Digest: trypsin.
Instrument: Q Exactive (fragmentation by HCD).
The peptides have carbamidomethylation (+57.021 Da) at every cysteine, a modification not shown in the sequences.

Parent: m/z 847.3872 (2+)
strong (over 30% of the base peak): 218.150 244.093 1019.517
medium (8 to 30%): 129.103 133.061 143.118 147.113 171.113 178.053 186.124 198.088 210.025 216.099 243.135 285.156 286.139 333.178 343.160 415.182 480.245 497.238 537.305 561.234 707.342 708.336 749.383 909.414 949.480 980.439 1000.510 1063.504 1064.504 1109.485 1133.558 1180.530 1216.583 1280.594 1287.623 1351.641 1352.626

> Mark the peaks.
129.103 is y1-H2O, 147.113 is y1, 286.139 is b3, 415.182 is b4, 537.305 is y5, 749.383 is y7, 909.414 is y8, 1109.485 is y10, 1180.530 is y11

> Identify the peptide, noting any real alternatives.
1) GDLEVAEACPDGSFVK (99%)

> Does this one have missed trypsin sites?
No missed sites.